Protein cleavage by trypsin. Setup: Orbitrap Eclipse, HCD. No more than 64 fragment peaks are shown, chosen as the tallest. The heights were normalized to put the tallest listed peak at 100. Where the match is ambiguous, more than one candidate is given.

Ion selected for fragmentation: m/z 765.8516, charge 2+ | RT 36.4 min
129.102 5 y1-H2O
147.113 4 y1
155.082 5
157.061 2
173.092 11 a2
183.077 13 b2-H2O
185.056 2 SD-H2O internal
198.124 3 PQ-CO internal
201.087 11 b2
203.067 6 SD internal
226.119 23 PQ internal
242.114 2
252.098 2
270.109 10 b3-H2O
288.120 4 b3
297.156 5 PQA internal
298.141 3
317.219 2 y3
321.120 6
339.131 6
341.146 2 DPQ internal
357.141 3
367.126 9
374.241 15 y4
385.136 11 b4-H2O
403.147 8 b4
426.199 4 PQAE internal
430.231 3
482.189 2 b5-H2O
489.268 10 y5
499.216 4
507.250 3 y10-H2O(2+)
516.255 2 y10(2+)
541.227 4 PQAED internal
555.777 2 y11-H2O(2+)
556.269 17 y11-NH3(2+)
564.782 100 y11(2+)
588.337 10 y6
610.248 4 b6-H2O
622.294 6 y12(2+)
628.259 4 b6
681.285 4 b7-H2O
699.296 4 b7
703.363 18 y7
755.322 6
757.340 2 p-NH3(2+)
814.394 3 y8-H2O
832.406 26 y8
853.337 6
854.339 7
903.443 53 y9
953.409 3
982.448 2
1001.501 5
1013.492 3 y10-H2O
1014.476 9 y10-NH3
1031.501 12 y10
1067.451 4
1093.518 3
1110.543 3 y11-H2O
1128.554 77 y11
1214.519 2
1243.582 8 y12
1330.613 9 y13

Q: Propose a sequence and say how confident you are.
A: EASDPQAEDVDGGLK
Match confidence: very high